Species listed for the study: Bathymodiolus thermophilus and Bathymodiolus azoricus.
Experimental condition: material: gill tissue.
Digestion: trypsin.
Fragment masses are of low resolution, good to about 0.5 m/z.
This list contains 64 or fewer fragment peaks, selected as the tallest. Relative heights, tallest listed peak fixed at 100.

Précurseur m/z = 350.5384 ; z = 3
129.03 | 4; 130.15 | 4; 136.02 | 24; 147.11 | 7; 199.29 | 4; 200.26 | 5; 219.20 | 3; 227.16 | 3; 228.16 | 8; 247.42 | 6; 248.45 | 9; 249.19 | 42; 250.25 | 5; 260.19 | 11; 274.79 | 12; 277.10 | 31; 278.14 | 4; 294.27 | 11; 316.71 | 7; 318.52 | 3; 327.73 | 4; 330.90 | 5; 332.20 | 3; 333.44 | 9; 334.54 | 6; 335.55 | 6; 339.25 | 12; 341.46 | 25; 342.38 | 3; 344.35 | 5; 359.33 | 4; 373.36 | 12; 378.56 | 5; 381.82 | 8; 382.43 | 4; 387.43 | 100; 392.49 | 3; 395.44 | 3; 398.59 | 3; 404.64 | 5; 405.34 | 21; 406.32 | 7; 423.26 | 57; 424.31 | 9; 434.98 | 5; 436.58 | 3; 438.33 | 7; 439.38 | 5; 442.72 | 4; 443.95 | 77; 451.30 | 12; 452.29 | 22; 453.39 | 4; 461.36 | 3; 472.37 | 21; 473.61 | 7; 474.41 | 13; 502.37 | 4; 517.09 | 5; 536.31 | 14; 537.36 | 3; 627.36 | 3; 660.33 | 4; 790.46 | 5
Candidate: YLRDELLK (prob. 0.99)
Monoisotopic mass: 1048.5917 Da; Mass error: +1.6 ppm; Explained intensity: 51%; Bonds covered: 6 of 7; Measured neutral mass: 1048.593 Da
Interpreted peaks: y1 at 147.11 | y2 at 260.19 | y3 at 373.36 | y4 at 502.37 | y6++ at 387.43 | y7++ at 443.95 | b2 at 277.10 | b4++ at 274.79 | b5++ at 339.25 | b6 at 790.46 | b7++ at 452.29 | a2 at 249.19 | a3 at 405.34 | Imm-Y at 136.02